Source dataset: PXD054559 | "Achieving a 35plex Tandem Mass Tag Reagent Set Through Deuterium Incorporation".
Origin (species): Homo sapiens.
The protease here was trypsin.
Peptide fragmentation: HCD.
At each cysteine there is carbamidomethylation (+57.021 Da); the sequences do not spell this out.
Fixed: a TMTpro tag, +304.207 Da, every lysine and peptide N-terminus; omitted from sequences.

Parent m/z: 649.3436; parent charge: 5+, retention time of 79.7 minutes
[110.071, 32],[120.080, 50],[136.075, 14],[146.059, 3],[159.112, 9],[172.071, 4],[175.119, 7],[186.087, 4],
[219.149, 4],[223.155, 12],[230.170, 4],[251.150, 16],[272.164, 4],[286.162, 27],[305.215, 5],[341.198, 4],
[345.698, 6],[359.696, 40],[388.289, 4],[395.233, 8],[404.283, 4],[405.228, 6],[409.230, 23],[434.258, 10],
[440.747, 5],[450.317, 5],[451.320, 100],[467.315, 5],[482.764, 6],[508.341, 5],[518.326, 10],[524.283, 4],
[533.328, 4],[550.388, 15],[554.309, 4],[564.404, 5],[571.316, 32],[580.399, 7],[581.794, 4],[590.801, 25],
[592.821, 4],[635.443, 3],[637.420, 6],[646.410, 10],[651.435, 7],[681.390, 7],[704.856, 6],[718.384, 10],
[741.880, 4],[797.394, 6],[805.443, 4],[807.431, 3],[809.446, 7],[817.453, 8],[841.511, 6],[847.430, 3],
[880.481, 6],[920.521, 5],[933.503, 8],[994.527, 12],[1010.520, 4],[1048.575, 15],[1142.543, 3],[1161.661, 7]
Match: EHFVFTDIDGQVYHLTVEGNSVK
Chance of being right: 0.99
Modifications: only the fixed ones
Molecular formula: C135[13C]14H226N32[15N]4O44
Precursor error: -2.7 ppm
Matched intensity: 67%
Bond coverage: 11 of 22
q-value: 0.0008
Taxon: Homo sapiens
Observed mass: 3241.682 Da
Labelled peaks:
[110.071, 32] imm(H),[120.080, 50] imm(F),[136.075, 14] imm(Y),[146.059, 3] ?,[159.112, 9] ?,[172.071, 4] int GN,[175.119, 7] ?,[186.087, 4] int GQ,
[219.149, 4] ?,[223.155, 12] int HL-CO,[230.170, 4] ?,[251.150, 16] int HL,[272.164, 4] ?,[286.162, 27] b2++,[305.215, 5] cleaved tag,[341.198, 4] ?,
[345.698, 6] ?,[359.696, 40] b3++,[388.289, 4] ?,[395.233, 8] ?,[404.283, 4] ?,[405.228, 6] ?,[409.230, 23] b4++,[434.258, 10] b1,
[440.747, 5] ?,[450.317, 5] ?,[451.320, 100] y1,[467.315, 5] ?,[482.764, 6] b5++,[508.341, 5] ?,[518.326, 10] ?,[524.283, 4] b6-H2O++,
[533.328, 4] ?,[550.388, 15] y2,[554.309, 4] ?,[564.404, 5] ?,[571.316, 32] b2,[580.399, 7] ?,[581.794, 4] b7-H2O++,[590.801, 25] b7++,
[592.821, 4] ?,[635.443, 3] ?,[637.420, 6] y3,[646.410, 10] ?,[651.435, 7] ?,[681.390, 7] ?,[704.856, 6] b9++,[718.384, 10] b3,
[741.880, 4] ?,[797.394, 6] b11++,[805.443, 4] ?,[807.431, 3] ?,[809.446, 7] ?,[817.453, 8] b4,[841.511, 6] ?,[847.430, 3] ?,
[880.481, 6] y13-H2O++,[920.521, 5] ?,[933.503, 8] ?,[994.527, 12] ?,[1010.520, 4] ?,[1048.575, 15] ?,[1142.543, 3] ?,[1161.661, 7] ?